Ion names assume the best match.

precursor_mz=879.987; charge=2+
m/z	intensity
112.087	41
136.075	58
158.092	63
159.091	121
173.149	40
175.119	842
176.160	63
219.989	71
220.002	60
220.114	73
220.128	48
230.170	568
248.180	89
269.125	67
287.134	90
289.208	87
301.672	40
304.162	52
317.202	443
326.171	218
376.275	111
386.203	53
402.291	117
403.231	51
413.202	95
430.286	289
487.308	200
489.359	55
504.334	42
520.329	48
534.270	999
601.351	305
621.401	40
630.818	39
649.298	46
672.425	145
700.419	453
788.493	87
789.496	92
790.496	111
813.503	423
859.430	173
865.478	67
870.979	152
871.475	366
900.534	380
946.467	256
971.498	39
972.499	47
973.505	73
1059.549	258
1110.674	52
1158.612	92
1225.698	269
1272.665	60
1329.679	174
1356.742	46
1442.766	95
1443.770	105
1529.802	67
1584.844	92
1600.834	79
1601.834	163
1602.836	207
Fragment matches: {"imm. R-NH3": 112.087, "y1-NH3": 158.092, "y1": 175.119, "cleaved tag": 230.170, "y2-NH3": 287.134, "a1": 289.208, "y2": 304.162, "b1": 317.202, "internal PLD": 326.171, "y3-NH3": 386.203, "a2": 402.291, "y3": 403.231, "internal SPLD": 413.202, "b2": 430.286, "b3": 487.308, "y4": 534.270, "b4": 601.351, "y5": 649.298, "a5": 672.425, "b5": 700.419, "b6": 813.503, "y7": 859.430, "parent-H2O++": 870.979, "parent-NH3++": 871.475, "b7": 900.534, "y8": 946.467, "y9": 1059.549, "b9": 1110.674, "y10": 1158.612, "b10": 1225.698, "y11": 1272.665, "y12": 1329.679, "b11": 1356.742, "y13": 1442.766, "y13 iso1": 1443.770, "b13": 1584.844}
Candidates, best first: {"(+229.16)-SLGNVISPLDMVER": "almost certain"}
Modifications: a TMT 6/10/11-plex tag on the N-terminus | Chemical formula: C73[13C]4H132N19[15N]O24S | Theoretical neutral mass: 1757.9549 Da | Matched intensity: 80% | Backbone bonds with an ion: 12 of 13 | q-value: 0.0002 | Protein: Methionine--tRNA ligase (metG, A0ABX6NAD1) | Observed mass: 1757.959 Da | Order not shown by the fragments: P8-L9

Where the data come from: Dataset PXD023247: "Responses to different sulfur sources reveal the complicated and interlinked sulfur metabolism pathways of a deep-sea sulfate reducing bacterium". organism=Oceanidesulfovibrio marinus. Recorded for this sample: run type: fraction series; strain: CS1; material: cells. Peptides were generated by digestion with trypsin. These are HCD spectra acquired on Q Exactive Plus.